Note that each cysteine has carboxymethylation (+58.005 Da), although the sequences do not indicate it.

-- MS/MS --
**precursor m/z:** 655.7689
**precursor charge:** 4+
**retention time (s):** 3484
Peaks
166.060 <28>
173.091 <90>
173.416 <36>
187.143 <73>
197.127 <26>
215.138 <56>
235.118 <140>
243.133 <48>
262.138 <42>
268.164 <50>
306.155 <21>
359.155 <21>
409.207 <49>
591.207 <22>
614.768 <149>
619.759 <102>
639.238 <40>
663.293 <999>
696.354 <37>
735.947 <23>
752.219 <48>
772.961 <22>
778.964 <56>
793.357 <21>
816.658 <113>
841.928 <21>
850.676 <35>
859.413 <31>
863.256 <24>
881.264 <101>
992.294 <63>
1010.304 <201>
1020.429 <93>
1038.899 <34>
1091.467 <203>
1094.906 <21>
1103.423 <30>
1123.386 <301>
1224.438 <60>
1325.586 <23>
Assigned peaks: b2 173.091; TL-CO internal 187.143; TL-H2O internal 197.127; TL internal 215.138; PH internal 235.118; LE internal 243.133; y2 262.138; b3-H2O 268.164; PHA internal 306.155; KDD internal 359.155; y3 409.207; y10 2+ 614.768; b11-H2O 2+ 639.238; y11 2+ 663.293; y6 696.354; y18 3+ 735.947; y19 3+ 778.964; y20 3+ 816.658; y7 859.413; y8 1020.429; y17 2+ 1038.899; y9 1091.467; y18-NH3 2+ 1094.906; y18 2+ 1103.423; y11 1325.586
Ranked matches:
1) ATLEECCAKDDPHACYSTVFDK - firm
PTMs: only the fixed ones
Elemental formula: C109H162N26O43S3
Calculated mass: 2619.0451 Da
Explained intensity: 69%
Cleavages seen: 12 of 21
Species: Bos taurus

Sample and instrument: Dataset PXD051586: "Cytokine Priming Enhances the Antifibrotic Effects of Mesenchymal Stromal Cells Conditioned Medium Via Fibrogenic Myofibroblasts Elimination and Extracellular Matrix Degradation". The sample was obtained from Homo sapiens. The sample: strain: adipose-derived mesenchymal stromal cells; material: conditioned medium; treatment: none (resting); extract: proteins retained on 3 kDa filter. The peptides come from proteins digested with trypsin. Analysis was carried out on Orbitrap Fusion.